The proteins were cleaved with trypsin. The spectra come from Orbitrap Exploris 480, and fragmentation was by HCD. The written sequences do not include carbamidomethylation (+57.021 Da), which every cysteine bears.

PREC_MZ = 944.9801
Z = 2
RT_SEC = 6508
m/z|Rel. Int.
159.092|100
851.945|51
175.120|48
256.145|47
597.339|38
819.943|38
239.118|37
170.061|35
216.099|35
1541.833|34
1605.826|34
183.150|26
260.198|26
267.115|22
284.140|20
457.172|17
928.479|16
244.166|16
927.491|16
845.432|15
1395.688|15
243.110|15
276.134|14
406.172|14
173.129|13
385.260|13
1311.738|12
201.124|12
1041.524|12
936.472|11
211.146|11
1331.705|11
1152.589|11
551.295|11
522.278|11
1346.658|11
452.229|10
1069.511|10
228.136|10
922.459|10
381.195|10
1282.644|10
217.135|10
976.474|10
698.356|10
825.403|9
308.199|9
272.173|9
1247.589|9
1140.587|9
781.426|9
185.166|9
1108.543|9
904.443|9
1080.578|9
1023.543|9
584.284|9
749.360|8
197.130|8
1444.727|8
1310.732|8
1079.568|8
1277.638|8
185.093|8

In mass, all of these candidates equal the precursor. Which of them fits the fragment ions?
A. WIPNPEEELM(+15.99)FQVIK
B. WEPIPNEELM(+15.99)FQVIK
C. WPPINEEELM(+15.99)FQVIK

Candidate C: WPPINEEELM(+15.99)FQVIK.

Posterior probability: 0.99
Ion assignments: 159.092 (W immonium), 256.145 (a2), 260.198 (y2), 284.140 (b2), 308.199 (PPI internal), 381.195 (b3), 698.356 (y11(2+)), 781.426 (y6), 819.943 (y14-CH4SO(2+)), 851.945 (y14(2+)), 936.472 (parent-NH3(2+)), 1023.543 (y8), 1108.543 (b9), 1152.589 (y9), 1395.688 (y11), 1541.833 (y13-CH4SO), 1605.826 (y13)